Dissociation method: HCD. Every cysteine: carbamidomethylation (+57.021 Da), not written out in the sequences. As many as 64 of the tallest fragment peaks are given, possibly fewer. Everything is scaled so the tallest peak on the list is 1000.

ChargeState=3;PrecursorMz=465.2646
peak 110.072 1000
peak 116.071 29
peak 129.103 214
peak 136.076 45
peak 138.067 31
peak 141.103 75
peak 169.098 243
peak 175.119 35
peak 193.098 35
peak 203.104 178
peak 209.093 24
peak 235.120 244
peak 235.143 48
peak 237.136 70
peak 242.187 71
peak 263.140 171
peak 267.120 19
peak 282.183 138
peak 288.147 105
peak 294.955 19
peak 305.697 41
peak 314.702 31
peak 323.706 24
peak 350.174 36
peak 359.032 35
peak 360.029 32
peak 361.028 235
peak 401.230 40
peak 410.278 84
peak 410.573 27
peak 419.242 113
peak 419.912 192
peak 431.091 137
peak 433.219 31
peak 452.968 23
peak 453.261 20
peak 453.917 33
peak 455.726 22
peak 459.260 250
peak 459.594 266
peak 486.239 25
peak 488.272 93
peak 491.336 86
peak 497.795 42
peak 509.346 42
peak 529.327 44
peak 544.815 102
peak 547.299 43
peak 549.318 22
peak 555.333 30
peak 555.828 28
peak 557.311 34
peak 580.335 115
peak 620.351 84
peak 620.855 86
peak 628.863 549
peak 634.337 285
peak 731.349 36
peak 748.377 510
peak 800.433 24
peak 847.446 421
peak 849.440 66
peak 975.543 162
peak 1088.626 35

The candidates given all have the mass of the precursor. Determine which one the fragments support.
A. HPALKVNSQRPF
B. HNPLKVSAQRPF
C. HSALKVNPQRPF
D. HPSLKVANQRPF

HPALKVNSQRPF, listed as A.

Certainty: 0.99
Fragment assignments: 110.072 (imm. H), 141.103 (int(PA-CO)), 169.098 (int(PA)), 235.120 (b2), 242.187 (int(LK)), 263.140 (y2), 282.183 (int(PAL)), 288.147 (b3-H2O), 314.702 (b6-H2O++), 323.706 (b6++), 401.230 (b4-H2O), 410.278 (int(PALK)), 419.242 (b4), 459.260 (precursor-H2O+++), 459.594 (precursor-H2O+++ iso1), 488.272 (b9++), 509.346 (int(PALKV)), 529.327 (b5-H2O), 544.815 (y9++), 547.299 (y4), 580.335 (y10++), 620.351 (y11-NH3++), 620.855 (y11-NH3++ iso1), 628.863 (y11++), 634.337 (y5), 731.349 (y6-NH3), 748.377 (y6), 847.446 (y7), 975.543 (b9), 1088.626 (y9)